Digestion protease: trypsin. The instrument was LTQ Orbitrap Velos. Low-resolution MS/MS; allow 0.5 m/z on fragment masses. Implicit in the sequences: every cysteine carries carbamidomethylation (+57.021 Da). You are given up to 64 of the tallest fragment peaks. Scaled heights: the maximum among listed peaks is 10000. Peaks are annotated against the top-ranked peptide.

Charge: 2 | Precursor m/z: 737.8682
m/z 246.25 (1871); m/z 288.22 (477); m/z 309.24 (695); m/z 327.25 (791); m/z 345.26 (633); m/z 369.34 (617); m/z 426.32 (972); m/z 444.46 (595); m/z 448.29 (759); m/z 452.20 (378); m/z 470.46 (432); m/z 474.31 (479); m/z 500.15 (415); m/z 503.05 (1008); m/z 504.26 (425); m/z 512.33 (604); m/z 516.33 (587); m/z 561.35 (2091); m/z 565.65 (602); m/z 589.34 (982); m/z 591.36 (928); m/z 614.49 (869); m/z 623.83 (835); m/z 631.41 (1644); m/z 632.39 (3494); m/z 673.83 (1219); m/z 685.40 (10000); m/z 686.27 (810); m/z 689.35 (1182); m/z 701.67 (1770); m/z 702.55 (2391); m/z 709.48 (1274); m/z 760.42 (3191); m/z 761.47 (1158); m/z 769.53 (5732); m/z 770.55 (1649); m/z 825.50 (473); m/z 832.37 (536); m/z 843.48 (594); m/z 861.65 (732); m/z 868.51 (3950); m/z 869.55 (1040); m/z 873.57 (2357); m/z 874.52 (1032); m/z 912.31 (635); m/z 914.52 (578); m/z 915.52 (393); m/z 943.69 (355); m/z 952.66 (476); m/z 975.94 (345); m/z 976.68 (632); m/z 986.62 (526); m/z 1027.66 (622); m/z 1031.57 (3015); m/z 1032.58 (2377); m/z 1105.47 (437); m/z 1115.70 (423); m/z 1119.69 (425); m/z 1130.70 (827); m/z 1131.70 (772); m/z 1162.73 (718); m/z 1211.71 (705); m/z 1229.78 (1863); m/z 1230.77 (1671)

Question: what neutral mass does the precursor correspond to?
The value is 1473.722 Da, the product of (m/z − 1.00728) and 2.

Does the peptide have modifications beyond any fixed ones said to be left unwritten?
Modifications to report: none.

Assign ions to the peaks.
* 769.53 = y7
* 868.51 = y8
* 632.39 = y6
* 1031.57 = y9
* 1032.58 = y9 M+1
* 561.35 = y5
* 246.25 = y2
* 770.55 = y7 M+1
* 689.35 = b6-NH3
* 869.55 = y8 M+1
* 589.34 = b5-H2O
* 426.32 = b4-H2O
* 1130.70 = y10
* 327.25 = b3-H2O
* 448.29 = y4
* 1211.71 = b11-H2O
* 345.26 = b3
* 1027.66 = b9
* 843.48 = b7
* 516.33 = y9++
* 914.52 = b8
* 825.50 = b7-H2O
* 915.52 = b8 M+1

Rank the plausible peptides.
* ESQVYVHALSDAR (high, 99%)

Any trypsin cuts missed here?
None were missed.

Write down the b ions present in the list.
b3, b7, b8 and b9.